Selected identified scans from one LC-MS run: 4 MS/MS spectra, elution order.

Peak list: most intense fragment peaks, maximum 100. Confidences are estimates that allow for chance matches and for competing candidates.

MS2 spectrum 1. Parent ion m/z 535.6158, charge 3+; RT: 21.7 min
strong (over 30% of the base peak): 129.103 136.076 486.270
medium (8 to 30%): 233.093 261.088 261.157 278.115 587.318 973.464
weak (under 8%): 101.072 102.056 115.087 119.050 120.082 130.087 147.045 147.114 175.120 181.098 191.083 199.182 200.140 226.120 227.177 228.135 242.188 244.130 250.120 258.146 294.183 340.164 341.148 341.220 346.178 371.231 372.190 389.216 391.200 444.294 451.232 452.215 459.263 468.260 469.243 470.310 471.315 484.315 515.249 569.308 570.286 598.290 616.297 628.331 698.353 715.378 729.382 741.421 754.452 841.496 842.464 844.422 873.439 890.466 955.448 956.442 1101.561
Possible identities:
  YNLLKEEQTPQNK (confident)
Theoretical neutral mass: 1603.8206 Da
Protein: L-lactate dehydrogenase A chain (LDHA, P00338)
Marked peaks: y_1 +K = 147.11 | y_2 +N = 261.16 | y_3 +Q = 389.22 | y_4 +P = 486.27 | y_5 +T = 587.32 | y_6 +Q = 715.38 | y_7 +E = 844.42 | y_8 +E = 973.46 | y_9 +K = 1101.56 | b_2 +YN = 278.12 | b_3 +L = 391.20 | b_7 = 890.47 | y_1-H2O = 129.10 | y_1-NH3 = 130.09 | y_2-NH3 = 244.13 | y_3-NH3 = 372.19 | y_4-H2O = 468.26 | y_4-NH3 = 469.24 | y_5-H2O = 569.31 | y_5-NH3 = 570.29 | y_6-NH3 = 698.35 | y_8-H2O = 955.45 | y_8-NH3 = 956.44 | b_2-NH3 = 261.09 | b_7-NH3 = 873.44 | a_2 = 250.12 | LL-CO internal = 199.18 | NL-CO internal = 200.14 | PQ internal = 226.12 | LL internal = 227.18 | NL internal = 228.14 | LK internal = 242.19 | KE internal = 258.15 | PQN internal = 340.16 | NLL internal = 341.22 | LKE internal = 371.23 | LLKE internal = 484.32 | KEEQ internal = 515.25 | imm. Q = 101.07 | imm. E = 102.06 | imm. Y = 136.08

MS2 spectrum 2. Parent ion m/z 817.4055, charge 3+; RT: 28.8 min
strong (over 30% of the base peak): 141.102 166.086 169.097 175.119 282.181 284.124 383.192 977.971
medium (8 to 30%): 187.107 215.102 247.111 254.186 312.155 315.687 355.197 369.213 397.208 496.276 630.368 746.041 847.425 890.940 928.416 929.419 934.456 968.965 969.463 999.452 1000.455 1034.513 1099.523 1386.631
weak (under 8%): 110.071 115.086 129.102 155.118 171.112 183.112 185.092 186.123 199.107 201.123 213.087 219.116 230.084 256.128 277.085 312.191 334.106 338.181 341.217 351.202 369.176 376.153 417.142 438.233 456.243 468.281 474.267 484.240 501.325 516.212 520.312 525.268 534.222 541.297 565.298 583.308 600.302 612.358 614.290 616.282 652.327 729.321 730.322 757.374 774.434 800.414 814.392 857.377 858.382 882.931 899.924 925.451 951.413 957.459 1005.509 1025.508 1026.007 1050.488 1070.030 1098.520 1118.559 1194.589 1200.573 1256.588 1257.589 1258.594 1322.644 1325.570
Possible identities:
  VDPAISSSGPAGSYRPYDEGLRR (confident)
Theoretical neutral mass: 2449.1986 Da
Protein: Lysosomal alpha-glucosidase (GAA, P10253)
Marked peaks: y_1 +R = 175.12 | y_4 +GLR = 501.33 | y_5 +E = 630.37 | y_5²⁺ = 315.69 | y_8 +PYD = 1005.51 | y_15²⁺ = 847.43 | y_16²⁺ +S = 890.94 | y_17²⁺ +S = 934.46 | y_18²⁺ +S = 977.97 | y_19²⁺ +I = 1034.51 | y_20²⁺ +A = 1070.03 | y_21²⁺ +P = 1118.56 | y_21³⁺ = 746.04 | b_2 +VD = 215.10 | b_3 +P = 312.16 | b_4 +A = 383.19 | b_5 +I = 496.28 | b_6 +S = 583.31 | b_8 +SS = 757.37 | b_9 +G = 814.39 | y_5-H2O = 612.36 | y_17-H2O²⁺ = 925.45 | y_18-H2O²⁺ = 968.97 | y_18-NH3²⁺ = 969.46 | y_19-H2O²⁺ = 1025.51 | y_19-NH3²⁺ = 1026.01 | b_6-H2O = 565.30 | b_7-H2O = 652.33 | a_2 = 187.11 | a_4 = 355.20 | a_5 = 468.28 | PAI internal = 282.18 | DPA internal = 284.12 | PAIS internal = 369.21 | PYD internal = 376.15 | DPAI internal = 397.21 | PAISS internal = 456.24

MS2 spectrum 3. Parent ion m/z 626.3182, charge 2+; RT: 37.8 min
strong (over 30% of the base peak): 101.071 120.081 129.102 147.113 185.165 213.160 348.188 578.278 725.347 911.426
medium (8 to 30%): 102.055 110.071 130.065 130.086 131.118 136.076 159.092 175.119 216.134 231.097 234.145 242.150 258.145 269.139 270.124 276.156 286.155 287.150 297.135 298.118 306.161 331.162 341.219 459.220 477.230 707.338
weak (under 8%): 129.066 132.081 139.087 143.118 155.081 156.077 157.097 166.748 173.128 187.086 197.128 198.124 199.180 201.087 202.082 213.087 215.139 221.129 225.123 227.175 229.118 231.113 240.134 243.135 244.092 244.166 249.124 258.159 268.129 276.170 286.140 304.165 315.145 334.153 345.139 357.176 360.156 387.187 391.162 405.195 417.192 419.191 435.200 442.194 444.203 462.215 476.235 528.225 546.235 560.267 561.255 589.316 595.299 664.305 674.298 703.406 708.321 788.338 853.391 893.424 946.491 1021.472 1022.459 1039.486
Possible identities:
  VLQWFTENSK (confident)
Theoretical neutral mass: 1250.6295 Da
Protein: Aminopeptidase N (ANPEP, P15144)
Marked peaks: y_1 +K = 147.11 | y_2 +S = 234.15 | y_3 +N = 348.19 | y_4 +E = 477.23 | y_5 +T = 578.28 | y_6 +F = 725.35 | y_7 +W = 911.43 | y_8 +Q = 1039.49 | b_2 +VL = 213.16 | b_3 +Q = 341.22 | y_1-H2O = 129.10 | y_1-NH3 = 130.09 | y_2-H2O = 216.13 | y_3-NH3 = 331.16 | y_4-H2O = 459.22 | y_5-H2O = 560.27 | y_5-NH3 = 561.26 | y_6-H2O = 707.34 | y_6-NH3 = 708.32 | y_7-H2O = 893.42 | y_8-H2O = 1021.47 | y_8-NH3 = 1022.46 | a_2 = 185.17 | NS internal = 202.08 | TE-H2O internal = 213.09 | FT-CO internal = 221.13 | TE internal = 231.10 | FT-H2O internal = 231.11 | LQ internal = 242.15 | EN internal = 244.09 | FT internal = 249.12 | QW-CO internal = 287.15 | WF-CO internal = 306.16 | QW internal = 315.15 | WF internal = 334.15 | TEN internal = 345.14 | WFT-H2O internal = 417.19 | WFT internal = 435.20 | QWF internal = 462.22 | imm. Q = 101.07 | imm. E = 102.06 | imm. F = 120.08 | imm. W = 159.09

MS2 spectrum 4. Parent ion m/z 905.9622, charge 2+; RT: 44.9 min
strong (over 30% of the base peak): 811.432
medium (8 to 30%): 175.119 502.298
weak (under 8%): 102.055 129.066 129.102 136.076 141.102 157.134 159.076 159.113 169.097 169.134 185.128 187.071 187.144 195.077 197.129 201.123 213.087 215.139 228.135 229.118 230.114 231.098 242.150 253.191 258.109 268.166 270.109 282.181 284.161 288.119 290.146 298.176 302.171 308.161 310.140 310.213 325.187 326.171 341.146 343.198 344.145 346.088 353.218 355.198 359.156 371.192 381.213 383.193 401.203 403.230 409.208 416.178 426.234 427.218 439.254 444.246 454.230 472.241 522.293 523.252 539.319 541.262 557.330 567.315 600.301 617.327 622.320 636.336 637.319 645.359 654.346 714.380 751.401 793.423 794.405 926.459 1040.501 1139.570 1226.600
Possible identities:
  LAGETLSVNDPPDVLDR (confident)
Theoretical neutral mass: 1809.9109 Da
Protein: Interleukin enhancer-binding factor 3 (ILF3, Q12906)
Marked peaks: y_1 +R = 175.12 | y_2 +D = 290.15 | y_3 +L = 403.23 | y_4 +V = 502.30 | y_5 +D = 617.33 | y_6 +P = 714.38 | y_7 +P = 811.43 | y_8 +D = 926.46 | y_9 +N = 1040.50 | y_10 +V = 1139.57 | y_11 +S = 1226.60 | b_2 +LA = 185.13 | b_3 +G = 242.15 | b_4 +E = 371.19 | b_5 +T = 472.24 | y_5-NH3 = 600.30 | y_7-H2O = 793.42 | y_7-NH3 = 794.41 | b_5-H2O = 454.23 | b_6-H2O = 567.32 | b_7-H2O = 654.35 | a_2 = 157.13 | a_4 = 343.20 | a_5 = 444.25 | AG internal = 129.07 | GE-CO internal = 159.08 | GE internal = 187.07 | TL-CO internal = 187.14 | TL-H2O internal = 197.13 | LS internal = 201.12 | DP internal = 213.09 | TL internal = 215.14 | LD internal = 229.12 | ET internal = 231.10 | AGE internal = 258.11 | GET-H2O internal = 270.11 | TLS-H2O internal = 284.16 | GET internal = 288.12 | TLS internal = 302.17 | DPP internal = 310.14 | AGET internal = 359.16 | GETL internal = 401.20 | PPDV internal = 409.21 | SVND internal = 416.18 | PPDVL internal = 522.29 | PPDVLD internal = 637.32 | imm. E = 102.06

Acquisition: Organism: Homo sapiens. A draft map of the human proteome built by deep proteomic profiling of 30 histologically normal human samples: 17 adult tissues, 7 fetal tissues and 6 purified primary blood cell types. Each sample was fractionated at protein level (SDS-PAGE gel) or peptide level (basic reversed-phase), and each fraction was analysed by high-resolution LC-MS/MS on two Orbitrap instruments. Recorded for this sample: clinical group: histologically normal; time: adult; material: B cells; extract: basic reversed-phase peptide fractionation; method: basic reversed-phase fractionation, LTQ Orbitrap Velos; fraction: 32. MS/MS fragmentation: HCD.